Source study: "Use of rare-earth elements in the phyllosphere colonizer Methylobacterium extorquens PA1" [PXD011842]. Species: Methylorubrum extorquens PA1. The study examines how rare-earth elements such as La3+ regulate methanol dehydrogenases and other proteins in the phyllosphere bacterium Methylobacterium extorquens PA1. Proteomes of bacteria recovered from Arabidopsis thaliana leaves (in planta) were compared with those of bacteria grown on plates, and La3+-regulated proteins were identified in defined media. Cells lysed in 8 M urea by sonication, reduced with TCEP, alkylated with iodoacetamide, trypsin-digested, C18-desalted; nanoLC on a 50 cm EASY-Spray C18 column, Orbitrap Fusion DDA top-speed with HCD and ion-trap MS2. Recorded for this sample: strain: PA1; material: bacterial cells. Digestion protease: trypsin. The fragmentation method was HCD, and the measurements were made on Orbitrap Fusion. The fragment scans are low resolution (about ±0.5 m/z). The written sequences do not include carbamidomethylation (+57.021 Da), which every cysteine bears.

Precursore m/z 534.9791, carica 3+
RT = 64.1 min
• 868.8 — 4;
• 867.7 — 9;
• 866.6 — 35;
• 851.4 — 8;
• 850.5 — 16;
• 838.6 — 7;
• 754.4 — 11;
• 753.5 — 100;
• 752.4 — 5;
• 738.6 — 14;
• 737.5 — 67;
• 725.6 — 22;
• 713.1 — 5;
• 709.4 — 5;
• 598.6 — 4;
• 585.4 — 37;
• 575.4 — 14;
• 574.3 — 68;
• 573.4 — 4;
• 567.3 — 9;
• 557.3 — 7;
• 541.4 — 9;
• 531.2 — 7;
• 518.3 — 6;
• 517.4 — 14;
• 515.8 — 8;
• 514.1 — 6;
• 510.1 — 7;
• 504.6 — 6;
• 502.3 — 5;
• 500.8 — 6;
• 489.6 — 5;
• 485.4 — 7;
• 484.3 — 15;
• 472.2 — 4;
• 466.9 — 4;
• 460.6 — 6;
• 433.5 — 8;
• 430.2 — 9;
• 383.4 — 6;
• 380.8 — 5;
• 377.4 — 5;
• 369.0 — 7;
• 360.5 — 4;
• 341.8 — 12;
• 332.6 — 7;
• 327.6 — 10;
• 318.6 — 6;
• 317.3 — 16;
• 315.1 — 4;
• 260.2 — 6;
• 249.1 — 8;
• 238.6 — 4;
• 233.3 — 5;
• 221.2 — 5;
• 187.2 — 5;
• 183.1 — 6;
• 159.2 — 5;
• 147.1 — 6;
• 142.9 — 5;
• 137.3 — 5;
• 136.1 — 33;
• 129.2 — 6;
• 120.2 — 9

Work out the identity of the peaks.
{"147.1": "y(1)", "260.2": "y(2)", "317.3": "y(3)", "159.2": "y(3)²⁺", "430.2": "y(4)", "517.4": "y(5)", "574.3": "y(6)", "737.5": "y(7)", "850.5": "y(8)", "484.3": "b(4)", "585.4": "b(5)", "341.8": "b(6)²⁺", "753.5": "b(7)", "377.4": "b(7)²⁺", "866.6": "b(8)", "515.8": "b(9)²⁺", "567.3": "b(5)-H2O", "136.1": "immonium Y", "485.4": "b(4) 13C", "518.3": "y(5) 13C", "575.4": "y(6) 13C", "738.6": "y(7) 13C", "754.4": "b(7) 13C", "851.4": "y(8) 13C", "867.7": "b(8) 13C"}

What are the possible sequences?
VRIDTPALYGSIGLK (confident)

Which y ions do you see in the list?
y1, y2, y3, y4, y5, y6, y7 and y8.

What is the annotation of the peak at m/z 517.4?
The peak at m/z 517.4 is y(5): the last 5 residues (SIGLK), charge 1+.

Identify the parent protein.
Membrane protein insertase YidC (yidC, A9W590), residues 93 to 107.